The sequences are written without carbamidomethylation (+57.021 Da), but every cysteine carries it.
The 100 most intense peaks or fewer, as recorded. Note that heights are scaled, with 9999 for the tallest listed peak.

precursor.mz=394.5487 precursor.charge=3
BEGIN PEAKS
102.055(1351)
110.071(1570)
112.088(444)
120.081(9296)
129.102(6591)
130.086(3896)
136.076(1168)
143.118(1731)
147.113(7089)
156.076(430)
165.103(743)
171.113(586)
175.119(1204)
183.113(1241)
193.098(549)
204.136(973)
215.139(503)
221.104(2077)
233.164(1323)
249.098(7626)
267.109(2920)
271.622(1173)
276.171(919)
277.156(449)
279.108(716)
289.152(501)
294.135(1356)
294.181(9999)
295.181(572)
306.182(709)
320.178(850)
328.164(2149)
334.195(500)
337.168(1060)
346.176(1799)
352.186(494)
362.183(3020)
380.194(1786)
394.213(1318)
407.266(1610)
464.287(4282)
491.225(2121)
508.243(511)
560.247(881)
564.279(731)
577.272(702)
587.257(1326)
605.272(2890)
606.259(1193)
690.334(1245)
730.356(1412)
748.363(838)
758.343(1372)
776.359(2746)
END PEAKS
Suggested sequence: no peptide assigned
Measured neutral mass: 1180.624 Da

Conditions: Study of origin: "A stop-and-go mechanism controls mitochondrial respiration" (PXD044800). The analysed material came from Saccharomyces cerevisiae. Conditions of this sample: material: mitochondria. The digesting enzyme was trypsin. Spectra from Orbitrap Exploris 480.